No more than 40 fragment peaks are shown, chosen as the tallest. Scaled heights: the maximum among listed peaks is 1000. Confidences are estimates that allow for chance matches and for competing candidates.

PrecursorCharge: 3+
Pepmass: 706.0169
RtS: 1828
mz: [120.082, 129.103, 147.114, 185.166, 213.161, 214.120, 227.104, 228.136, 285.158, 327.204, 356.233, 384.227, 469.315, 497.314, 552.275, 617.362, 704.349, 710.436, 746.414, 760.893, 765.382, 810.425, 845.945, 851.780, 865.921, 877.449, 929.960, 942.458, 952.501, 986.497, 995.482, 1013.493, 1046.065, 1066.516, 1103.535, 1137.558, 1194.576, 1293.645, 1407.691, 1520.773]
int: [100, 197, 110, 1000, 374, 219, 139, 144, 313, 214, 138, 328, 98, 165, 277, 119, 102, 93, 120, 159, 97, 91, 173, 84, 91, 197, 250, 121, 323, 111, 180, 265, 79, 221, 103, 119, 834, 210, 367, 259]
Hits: {"FALMHVADGAPEMELSQAAK": "highly likely, 90%"}
Monoisotopic mass: 2115.0129 Da
Share of listed intensity explained: 21%
Cleavages seen: 6 of 19
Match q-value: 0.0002
Precursor neutral mass: 2115.029 Da
Peak labels:
mz,ion
120.08,Imm-F
129.10,y1-H2O
147.11,y1
552.28,y10++
617.36,y6
746.41,y7
877.45,y8
942.46,b9
995.48,b10-H2O
1013.49,b10
1103.54,y10
Probable co-eluting peptide: IVGGVAVINVGAATETEMKEK, charge 3, m/z 706.05; its peaks: b2 213.16, b4 327.20, b6 497.31, y6 765.38, y9 1066.52, y10 1137.56, y11 1194.58, y12 1293.65, y13 1407.69, y14 1520.77

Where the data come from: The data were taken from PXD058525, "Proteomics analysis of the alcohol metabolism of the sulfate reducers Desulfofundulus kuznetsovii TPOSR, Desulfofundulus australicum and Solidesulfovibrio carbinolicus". Sample conditions: material: cells; genotype: wild type; treatment: electron donor: ethanol; dose: 20 mM; medium: sulfate basal medium with cobalt and vitamin B12; time: mid-exponential phase. Proteins were proteolysed with trypsin. Fragmentation: HCD; instrument: Orbitrap Exploris 480.